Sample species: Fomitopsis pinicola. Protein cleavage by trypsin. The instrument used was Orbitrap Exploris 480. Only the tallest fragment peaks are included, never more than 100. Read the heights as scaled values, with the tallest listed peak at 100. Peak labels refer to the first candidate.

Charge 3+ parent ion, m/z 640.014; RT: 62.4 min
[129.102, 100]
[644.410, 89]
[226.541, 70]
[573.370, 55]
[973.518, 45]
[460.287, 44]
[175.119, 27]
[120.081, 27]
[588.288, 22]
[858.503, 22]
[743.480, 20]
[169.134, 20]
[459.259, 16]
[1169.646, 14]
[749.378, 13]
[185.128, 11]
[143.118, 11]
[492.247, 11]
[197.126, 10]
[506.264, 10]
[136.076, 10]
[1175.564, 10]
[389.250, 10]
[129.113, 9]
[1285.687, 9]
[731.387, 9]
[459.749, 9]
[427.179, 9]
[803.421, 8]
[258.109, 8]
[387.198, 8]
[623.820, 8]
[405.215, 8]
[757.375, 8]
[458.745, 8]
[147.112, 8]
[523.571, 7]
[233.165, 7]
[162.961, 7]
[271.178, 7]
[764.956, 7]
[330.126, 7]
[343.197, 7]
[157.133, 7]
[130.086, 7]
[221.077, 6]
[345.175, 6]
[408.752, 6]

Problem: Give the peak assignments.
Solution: 175.119 [y1], 389.250 [y3], 460.287 [y4], 573.370 [y5], 644.410 [y6], 743.480 [y7], 858.503 [y8], 973.518 [y9], 1169.646 [y11], 405.215 [b3], 506.264 [b4], 749.378 [b6], 1175.564 [b10], 588.288 [b10²⁺], 271.178 [y2-NH3], 387.198 [b3-H2O], 157.133 [int(AI-CO)], 185.128 [int(AI)], 345.175 [int(TKD)], 427.179 [int(DPVD)], 492.247 [int(FTKD)], 120.081 [imm F], 129.113 [imm R]

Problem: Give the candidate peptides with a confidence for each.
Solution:
#1 [Acetyl]-SKFTKDPVDDVAIATIR [0.99]

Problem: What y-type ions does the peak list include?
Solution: y1, y3, y4, y5, y6, y7, y8, y9 and y11.

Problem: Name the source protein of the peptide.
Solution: Transketolase (FOMPIDRAFT_1056926, S8EL82, Fomitopsis schrenkii), residues 2 to 18.

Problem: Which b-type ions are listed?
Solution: b3, b4, b6 and b10.

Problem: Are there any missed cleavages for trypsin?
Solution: Uncut after K2 and K5; total 2.